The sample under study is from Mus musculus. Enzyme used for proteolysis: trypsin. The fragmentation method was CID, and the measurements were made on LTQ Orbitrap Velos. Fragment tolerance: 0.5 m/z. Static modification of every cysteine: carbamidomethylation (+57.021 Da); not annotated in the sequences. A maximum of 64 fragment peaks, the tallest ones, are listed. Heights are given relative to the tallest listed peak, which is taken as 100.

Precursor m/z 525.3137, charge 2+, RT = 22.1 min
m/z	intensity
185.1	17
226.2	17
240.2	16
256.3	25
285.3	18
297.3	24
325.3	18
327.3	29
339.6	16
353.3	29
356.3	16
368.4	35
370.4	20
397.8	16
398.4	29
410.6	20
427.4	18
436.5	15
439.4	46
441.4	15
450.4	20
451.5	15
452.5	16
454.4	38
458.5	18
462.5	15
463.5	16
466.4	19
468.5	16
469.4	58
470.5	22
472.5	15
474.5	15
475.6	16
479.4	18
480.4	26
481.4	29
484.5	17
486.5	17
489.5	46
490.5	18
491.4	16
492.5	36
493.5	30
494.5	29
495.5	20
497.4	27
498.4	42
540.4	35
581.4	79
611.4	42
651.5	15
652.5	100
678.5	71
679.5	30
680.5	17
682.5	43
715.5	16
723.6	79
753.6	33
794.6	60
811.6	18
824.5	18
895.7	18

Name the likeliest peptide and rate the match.
AAIAAAAAAAAAK[Label:13C(6)15N(2)]
Match probability: 0.99

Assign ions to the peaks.
mz,ion
652.5,y8
723.6,y9
581.4,y7
794.6,y10
469.4,b6
439.4,y5
682.5,b9
611.4,b8
454.4,y11++
540.4,b7
368.4,y4
753.6,b10
327.3,b4
398.4,b5
256.3,b3
297.3,y3
470.5,b6 13C
370.4,a5
895.7,b12
824.5,b11
226.2,y2

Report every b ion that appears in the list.
b3, b4, b5, b6, b7, b8, b9, b10, b11 and b12.